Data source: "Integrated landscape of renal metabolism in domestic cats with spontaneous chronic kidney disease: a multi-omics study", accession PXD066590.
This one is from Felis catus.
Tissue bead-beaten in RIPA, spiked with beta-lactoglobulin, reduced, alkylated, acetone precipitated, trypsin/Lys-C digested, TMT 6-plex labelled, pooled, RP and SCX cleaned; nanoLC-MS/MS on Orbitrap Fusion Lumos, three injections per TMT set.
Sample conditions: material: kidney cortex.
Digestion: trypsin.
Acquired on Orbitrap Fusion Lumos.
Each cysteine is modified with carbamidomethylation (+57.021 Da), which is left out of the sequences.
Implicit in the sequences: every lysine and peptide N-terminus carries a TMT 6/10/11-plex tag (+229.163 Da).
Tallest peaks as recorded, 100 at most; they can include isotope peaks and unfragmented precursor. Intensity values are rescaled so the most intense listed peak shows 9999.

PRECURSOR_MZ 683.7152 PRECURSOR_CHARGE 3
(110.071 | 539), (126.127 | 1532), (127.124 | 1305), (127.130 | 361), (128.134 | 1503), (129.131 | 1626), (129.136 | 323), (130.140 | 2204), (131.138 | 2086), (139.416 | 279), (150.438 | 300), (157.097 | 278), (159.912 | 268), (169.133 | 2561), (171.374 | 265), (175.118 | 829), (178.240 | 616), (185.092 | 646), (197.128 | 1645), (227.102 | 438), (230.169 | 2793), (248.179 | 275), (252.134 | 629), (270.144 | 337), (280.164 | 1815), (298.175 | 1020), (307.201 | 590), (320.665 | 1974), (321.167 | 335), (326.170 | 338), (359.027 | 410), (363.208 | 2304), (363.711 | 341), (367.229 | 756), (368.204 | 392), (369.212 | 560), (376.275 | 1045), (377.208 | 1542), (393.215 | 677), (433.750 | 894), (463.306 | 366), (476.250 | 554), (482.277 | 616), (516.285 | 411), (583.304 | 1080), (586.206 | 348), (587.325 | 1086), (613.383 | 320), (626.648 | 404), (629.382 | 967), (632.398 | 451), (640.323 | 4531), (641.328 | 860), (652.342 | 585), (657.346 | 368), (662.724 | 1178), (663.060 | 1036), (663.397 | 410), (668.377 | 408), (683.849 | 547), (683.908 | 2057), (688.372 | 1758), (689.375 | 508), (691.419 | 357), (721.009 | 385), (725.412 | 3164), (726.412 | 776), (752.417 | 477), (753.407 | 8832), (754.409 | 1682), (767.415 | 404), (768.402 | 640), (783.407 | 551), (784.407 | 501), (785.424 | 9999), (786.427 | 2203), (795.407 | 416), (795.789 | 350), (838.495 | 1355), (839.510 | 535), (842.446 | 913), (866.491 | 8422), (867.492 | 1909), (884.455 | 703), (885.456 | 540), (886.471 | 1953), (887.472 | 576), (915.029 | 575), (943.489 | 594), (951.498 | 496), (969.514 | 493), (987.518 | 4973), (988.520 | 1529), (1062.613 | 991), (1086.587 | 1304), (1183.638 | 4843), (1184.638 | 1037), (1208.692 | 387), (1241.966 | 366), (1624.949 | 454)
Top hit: HSEGLLPVTTPTAVNQR, probability 0.99
Error: +1.0 ppm | Cleavages seen: 13 of 16 | Protein match: Amino acid transporter transmembrane domain-containing protein (SLC38A3, A0ABI7YV16) | Protein positions: 18-34 | Neutral mass: 2048.124 Da | Stretches of unproven order: S2-E3, V14-Q16
Annotated peaks: 785.42 y7+; 753.41 b5+; 866.49 b6+; 987.52 y9+; 1183.64 y11+; 640.32 b4+; 725.41 y14-NH3++; 230.17 tag ion; 169.13 internal-PV-CO; 130.14 reporter; 786.43 y7+ M+1; 131.14 reporter; 320.67 b4++; 886.47 y8+; 867.49 b6+ M+1; 280.16 internal-PVT-H2O; 688.37 y6+; 754.41 b5+ M+1; 197.13 internal-PV; 129.13 reporter; 377.21 b5++; 126.13 reporter; 988.52 y9+ M+1; 128.13 reporter; 838.50 a6+; 127.12 reporter; 1086.59 y10+; 587.33 y5+; 583.30 b3+; 1184.64 y11+ M+1; 298.18 internal-PVT; 1062.61 b8+; 433.75 b6++; 641.33 b4+ M+1; 175.12 y1+; 367.23 b1+; 393.22 y7++; 768.40 y7-NH3+; 252.13 internal-PTA-H2O; 482.28 b7++; 887.47 y8+ M+1; 369.21 internal-PTAV; 110.07 imm(H); 689.38 y6+ M+1; 969.51 y9-H2O+; 516.29 y4+; 368.20 b5-H2O++; 127.13 reporter; 270.14 internal-PTA; 321.17 b4++ M+1; 129.14 reporter